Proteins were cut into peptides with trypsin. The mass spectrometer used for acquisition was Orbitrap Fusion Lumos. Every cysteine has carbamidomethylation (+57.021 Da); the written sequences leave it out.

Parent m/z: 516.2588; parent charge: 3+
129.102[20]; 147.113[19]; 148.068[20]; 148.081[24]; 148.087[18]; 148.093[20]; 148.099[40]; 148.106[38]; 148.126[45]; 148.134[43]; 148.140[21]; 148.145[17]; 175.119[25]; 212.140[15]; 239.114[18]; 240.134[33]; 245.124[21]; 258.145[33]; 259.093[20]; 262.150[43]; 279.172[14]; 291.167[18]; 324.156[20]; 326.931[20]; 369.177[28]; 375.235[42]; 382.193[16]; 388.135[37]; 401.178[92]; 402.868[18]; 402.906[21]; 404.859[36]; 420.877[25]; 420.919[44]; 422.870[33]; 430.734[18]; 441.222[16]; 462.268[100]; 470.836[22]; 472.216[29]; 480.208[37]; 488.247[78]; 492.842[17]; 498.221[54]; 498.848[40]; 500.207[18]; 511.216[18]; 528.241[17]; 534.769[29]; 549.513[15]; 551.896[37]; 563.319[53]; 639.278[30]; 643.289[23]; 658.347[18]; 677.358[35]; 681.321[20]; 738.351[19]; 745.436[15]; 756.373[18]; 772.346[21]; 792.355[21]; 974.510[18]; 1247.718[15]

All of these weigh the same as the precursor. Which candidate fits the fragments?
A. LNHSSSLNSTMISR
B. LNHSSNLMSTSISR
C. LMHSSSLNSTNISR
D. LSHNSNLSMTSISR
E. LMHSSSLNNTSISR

Candidate E, LMHSSSLNNTSISR. b and y ions matched to peaks: 3 for A, 5 for B, 7 for C, 5 for D and 9 for E.

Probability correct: 0.99
Ion assignments: 175.119 -> y1, 245.124 -> y2-NH3, 262.150 -> y2, 375.235 -> y3, 382.193 -> b3, 462.268 -> y4, 563.319 -> y5, 643.289 -> b6, 677.358 -> y6, 756.373 -> b7